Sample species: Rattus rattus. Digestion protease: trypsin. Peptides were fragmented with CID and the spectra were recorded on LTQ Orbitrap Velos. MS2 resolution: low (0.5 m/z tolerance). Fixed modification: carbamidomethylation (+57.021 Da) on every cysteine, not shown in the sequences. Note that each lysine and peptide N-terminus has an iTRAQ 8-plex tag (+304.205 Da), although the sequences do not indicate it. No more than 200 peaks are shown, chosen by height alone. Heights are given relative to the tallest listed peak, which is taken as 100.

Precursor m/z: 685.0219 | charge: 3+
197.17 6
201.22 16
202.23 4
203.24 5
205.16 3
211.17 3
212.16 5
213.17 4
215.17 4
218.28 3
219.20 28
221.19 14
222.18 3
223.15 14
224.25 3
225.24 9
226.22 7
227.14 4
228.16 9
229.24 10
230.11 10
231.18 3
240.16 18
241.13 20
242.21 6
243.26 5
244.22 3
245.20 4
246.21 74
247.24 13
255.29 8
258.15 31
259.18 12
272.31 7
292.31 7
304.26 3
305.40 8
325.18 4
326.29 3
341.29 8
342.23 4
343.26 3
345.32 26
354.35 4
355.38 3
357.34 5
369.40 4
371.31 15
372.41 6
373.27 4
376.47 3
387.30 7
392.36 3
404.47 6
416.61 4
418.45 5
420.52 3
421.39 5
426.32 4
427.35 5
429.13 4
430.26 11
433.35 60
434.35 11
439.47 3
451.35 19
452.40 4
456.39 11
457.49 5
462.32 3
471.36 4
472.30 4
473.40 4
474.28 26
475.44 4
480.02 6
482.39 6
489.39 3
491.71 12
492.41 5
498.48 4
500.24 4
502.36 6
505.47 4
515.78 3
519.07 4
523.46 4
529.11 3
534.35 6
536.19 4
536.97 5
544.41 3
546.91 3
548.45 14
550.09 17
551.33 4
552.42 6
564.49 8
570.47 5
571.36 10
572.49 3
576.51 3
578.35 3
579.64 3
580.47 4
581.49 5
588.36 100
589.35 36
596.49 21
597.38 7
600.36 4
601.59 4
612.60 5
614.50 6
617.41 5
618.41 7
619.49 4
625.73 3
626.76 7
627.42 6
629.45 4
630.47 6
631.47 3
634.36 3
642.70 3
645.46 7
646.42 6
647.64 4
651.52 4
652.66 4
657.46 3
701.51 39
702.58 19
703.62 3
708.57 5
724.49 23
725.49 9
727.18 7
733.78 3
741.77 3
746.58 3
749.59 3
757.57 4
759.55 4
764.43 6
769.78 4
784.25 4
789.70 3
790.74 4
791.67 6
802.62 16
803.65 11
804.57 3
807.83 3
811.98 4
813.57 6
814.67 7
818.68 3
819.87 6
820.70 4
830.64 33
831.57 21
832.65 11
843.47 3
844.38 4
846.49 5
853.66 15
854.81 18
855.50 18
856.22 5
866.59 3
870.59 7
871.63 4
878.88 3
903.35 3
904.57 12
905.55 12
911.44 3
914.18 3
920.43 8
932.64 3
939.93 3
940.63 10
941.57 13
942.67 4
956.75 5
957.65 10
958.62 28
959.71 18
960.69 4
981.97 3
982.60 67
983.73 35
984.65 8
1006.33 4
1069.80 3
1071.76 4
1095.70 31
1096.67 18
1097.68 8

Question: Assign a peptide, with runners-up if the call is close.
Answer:
  QYQEEIQELNEVAR, probability 99%

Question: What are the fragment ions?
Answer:
246.21 y2
345.32 y3
474.28 y4
588.36 y5
701.51 y6
830.64 y7
958.62 y8
1071.76 y9
433.35 b1
596.49 b2
724.49 b3
853.66 b4
982.60 b5
1095.70 b6
904.57 b12(2+)
229.24 y2-NH3
456.39 y4-H2O
571.36 y5-NH3
941.57 y8-NH3
434.35 b1 iso1
475.44 y4 iso1
572.49 y5-NH3 iso1
589.35 y5 iso1
597.38 b2 iso1
702.58 y6 iso1
725.49 b3 iso1
831.57 y7 iso1
942.67 y8-NH3 iso1
959.71 y8 iso1
983.73 b5 iso1
1096.67 b6 iso1

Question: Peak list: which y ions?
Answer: y2, y3, y4, y5, y6, y7, y8 and y9.

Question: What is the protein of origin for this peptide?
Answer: FGFR1 oncogene partner 2 homolog (Fgfr1op2, Q6TA25, Rattus norvegicus), residues 45 to 58.

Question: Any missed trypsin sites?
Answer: No site was missed.